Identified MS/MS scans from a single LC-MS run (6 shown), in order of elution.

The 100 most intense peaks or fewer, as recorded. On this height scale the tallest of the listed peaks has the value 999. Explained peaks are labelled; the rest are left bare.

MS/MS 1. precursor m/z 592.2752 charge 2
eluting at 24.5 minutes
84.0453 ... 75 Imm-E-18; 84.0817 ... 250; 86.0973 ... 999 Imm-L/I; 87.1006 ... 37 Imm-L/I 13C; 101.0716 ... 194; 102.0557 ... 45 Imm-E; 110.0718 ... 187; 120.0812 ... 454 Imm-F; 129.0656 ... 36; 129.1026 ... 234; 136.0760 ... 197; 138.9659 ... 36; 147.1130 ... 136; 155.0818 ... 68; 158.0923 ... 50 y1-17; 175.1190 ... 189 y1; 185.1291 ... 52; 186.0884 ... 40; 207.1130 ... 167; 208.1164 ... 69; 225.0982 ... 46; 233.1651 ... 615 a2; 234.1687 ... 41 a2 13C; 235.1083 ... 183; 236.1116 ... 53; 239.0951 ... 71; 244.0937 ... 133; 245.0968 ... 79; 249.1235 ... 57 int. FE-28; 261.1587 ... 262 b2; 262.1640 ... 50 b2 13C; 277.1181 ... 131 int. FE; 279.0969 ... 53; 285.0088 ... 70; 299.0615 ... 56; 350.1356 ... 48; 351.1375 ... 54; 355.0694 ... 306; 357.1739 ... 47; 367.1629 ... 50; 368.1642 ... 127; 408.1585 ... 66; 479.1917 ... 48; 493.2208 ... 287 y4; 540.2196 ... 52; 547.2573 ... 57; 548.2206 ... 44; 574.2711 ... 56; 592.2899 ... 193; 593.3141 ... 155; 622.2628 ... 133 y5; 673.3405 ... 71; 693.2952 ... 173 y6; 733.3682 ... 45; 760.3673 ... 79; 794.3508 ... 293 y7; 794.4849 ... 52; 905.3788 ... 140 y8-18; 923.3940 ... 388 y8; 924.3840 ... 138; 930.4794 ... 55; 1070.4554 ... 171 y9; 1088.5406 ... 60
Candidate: IFETAEGC[Carbamidomethyl]TR (prob. 0.99)
Calculated monoisotopic mass: 1182.5339 Da | From protein: Xylose isomerase domain protein TIM barrel (Pden_0229, A1AYJ9) | Measured neutral mass: 1182.536 Da | Order not fixed by the main ion series: G7-T9

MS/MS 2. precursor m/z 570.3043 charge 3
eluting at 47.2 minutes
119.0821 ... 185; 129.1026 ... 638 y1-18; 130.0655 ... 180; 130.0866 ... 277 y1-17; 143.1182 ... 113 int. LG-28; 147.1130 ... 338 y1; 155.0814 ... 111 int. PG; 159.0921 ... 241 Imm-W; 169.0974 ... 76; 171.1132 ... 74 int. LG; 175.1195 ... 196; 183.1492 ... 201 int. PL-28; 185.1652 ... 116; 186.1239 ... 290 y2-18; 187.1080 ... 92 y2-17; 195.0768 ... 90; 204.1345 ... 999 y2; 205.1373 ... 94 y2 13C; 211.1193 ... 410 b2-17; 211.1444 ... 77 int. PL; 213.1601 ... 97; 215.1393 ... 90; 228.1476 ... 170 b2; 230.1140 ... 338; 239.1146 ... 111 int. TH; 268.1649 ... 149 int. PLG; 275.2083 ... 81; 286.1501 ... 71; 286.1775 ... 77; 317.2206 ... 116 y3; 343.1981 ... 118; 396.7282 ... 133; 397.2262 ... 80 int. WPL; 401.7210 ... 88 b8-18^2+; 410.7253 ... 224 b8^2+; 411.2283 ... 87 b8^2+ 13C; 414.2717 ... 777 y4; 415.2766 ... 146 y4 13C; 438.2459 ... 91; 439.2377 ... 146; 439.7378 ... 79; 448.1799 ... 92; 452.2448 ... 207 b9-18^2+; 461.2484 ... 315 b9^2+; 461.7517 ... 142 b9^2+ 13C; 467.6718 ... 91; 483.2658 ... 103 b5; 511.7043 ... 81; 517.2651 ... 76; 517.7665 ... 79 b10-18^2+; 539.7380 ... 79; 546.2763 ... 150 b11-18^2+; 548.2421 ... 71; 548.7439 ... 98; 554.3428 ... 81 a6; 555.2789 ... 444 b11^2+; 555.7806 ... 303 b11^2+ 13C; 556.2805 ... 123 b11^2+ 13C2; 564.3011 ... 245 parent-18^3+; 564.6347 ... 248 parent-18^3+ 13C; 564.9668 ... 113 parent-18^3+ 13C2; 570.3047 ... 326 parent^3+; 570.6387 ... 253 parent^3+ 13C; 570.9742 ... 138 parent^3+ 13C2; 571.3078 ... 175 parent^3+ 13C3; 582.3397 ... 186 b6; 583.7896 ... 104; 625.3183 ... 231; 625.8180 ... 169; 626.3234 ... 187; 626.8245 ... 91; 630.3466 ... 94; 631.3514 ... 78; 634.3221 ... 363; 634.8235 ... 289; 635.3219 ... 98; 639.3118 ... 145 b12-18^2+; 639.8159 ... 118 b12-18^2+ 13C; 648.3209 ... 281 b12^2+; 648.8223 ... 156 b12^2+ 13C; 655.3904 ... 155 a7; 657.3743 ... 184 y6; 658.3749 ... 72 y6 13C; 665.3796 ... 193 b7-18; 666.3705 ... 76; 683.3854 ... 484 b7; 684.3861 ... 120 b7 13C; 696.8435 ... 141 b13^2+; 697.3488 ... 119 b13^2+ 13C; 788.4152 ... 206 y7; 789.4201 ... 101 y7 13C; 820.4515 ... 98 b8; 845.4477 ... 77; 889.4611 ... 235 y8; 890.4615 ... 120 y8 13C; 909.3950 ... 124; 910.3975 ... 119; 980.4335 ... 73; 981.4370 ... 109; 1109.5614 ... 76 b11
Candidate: ARPGTVTHTMGWPLGK (prob. 0.99)
Calculated monoisotopic mass: 1707.8879 Da | From protein: Electron transfer flavoprotein-ubiquinone oxidoreductase (Pden_0425, A1AZ45) | Measured neutral mass: 1707.891 Da | Order not fixed by the main ion series: A1-R2, P3-T5

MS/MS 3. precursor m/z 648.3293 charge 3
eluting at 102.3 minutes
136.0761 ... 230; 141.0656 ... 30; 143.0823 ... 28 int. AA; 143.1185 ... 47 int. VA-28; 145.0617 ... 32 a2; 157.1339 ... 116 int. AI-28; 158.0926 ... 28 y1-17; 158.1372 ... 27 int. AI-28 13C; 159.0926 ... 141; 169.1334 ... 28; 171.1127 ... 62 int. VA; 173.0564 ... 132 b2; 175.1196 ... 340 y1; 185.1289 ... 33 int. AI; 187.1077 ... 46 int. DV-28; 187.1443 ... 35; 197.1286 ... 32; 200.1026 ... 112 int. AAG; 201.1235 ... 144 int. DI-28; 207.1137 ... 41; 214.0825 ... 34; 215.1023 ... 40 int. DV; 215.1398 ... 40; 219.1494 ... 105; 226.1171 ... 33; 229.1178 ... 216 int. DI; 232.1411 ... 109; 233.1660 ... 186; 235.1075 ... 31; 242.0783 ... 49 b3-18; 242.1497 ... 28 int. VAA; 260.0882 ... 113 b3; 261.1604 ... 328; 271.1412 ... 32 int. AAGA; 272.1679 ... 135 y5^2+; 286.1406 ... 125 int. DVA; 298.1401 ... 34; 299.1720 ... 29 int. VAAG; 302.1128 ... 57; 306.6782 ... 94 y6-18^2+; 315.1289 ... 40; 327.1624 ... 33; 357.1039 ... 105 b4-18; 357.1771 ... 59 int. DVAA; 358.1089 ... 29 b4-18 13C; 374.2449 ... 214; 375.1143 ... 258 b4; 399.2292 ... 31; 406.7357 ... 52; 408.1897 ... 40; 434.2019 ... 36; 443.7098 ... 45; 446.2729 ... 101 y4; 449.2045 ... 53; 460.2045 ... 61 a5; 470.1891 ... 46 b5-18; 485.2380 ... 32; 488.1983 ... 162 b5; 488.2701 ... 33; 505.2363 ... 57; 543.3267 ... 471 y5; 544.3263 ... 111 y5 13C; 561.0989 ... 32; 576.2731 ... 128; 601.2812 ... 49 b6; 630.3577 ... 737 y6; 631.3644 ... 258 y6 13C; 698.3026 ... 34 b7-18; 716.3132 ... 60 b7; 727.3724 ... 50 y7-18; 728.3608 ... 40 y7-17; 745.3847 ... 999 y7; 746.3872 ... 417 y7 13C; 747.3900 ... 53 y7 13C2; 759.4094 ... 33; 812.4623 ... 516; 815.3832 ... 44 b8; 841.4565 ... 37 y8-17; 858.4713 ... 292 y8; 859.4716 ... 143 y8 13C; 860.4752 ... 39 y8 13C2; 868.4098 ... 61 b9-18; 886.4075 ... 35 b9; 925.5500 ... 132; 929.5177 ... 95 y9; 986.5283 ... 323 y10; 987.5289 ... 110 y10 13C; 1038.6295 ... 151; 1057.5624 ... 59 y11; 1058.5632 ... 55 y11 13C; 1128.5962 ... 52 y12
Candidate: DGSDIIDVAAGAIDSPTGLR (prob. 0.99)
Calculated monoisotopic mass: 1941.9643 Da | From protein: Glutathione-dependent formaldehyde-activating, GFA (Pden_2806, A1B5U6) | Measured neutral mass: 1941.966 Da | Order not fixed by the main ion series: D1-G2, T17-L19

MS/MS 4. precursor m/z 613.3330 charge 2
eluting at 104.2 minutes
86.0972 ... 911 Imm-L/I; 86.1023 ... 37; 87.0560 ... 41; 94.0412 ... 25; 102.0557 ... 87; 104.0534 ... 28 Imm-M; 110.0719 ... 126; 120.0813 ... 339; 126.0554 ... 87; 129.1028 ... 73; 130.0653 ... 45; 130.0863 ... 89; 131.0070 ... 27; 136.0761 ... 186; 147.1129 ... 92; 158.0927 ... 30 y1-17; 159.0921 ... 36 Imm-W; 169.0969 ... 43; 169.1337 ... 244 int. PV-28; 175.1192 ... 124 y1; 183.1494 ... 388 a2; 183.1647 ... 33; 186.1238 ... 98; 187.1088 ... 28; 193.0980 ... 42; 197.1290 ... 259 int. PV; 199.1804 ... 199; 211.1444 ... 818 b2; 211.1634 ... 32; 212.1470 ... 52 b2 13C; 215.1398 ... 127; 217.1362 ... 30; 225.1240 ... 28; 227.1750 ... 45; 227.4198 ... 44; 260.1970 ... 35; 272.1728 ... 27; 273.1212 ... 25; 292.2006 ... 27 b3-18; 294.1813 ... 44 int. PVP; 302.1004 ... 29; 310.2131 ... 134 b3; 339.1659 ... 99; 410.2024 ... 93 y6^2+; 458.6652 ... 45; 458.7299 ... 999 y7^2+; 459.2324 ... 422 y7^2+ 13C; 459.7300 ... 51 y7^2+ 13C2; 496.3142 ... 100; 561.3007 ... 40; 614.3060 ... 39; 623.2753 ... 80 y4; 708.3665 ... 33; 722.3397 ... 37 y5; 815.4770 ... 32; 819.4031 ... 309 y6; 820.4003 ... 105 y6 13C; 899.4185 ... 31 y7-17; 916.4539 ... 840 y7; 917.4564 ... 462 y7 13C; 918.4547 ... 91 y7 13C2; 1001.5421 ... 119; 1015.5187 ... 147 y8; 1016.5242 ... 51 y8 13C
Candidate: LPVPPVWMMR (prob. 0.99)
Calculated monoisotopic mass: 1224.6511 Da | From protein: Uroporphyrinogen decarboxylase (hemE, A1B852) | Measured neutral mass: 1224.651 Da | Order not fixed by the main ion series: L1-P2, W7-M9

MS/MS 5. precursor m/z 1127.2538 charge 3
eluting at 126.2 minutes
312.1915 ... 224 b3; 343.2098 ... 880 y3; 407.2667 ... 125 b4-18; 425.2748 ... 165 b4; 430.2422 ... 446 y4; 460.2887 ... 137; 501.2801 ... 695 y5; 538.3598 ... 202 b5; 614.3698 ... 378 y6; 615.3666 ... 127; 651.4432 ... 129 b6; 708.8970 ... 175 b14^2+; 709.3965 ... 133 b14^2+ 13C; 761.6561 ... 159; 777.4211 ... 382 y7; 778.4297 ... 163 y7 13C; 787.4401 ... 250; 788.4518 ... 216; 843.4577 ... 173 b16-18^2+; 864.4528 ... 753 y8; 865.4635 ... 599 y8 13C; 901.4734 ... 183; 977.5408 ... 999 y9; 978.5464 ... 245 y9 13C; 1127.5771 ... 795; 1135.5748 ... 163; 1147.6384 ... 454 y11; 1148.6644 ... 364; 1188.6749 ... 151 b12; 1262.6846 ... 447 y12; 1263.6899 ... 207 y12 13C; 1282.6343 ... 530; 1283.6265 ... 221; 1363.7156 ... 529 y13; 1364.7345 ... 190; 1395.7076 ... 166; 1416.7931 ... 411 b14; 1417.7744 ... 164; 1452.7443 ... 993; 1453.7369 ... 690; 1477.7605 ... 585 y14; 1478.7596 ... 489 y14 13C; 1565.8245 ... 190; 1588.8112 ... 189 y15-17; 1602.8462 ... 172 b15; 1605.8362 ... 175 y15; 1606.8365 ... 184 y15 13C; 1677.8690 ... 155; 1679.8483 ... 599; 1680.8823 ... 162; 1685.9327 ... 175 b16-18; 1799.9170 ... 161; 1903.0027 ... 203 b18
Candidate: LPTIIIGHAGQSLDWTAQNTDGILSYIASPAR (prob. 0.90)
Calculated monoisotopic mass: 3378.7572 Da | From protein: Luciferase family protein (Pden_0230, A1AYK0) | Measured neutral mass: 3378.740 Da | Order not fixed by the main ion series: L1-T3, G7-S12, L13-D14, T16-A17, G22-I23, P30-R32

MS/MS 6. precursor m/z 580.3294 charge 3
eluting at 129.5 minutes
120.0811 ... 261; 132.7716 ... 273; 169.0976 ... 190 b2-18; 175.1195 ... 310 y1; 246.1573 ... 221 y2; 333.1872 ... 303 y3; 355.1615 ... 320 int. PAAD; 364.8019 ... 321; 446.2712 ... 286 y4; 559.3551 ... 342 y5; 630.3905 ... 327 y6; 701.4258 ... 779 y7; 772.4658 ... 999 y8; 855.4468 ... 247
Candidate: VSEPAADLAIAAALLSAR (prob. 0.90)
Calculated monoisotopic mass: 1737.9625 Da | From protein: DNA repair protein RadA (radA, A1B913) | Measured neutral mass: 1737.966 Da | Order not fixed by the main ion series: V1-I10

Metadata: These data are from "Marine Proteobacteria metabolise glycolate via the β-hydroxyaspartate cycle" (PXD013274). The sample comes from Paracoccus denitrificans PD1222. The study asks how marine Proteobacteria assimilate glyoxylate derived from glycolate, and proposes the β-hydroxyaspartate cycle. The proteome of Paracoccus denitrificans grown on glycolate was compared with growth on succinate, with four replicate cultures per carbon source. Proteolysis was carried out with trypsin. Data acquired on Q Exactive.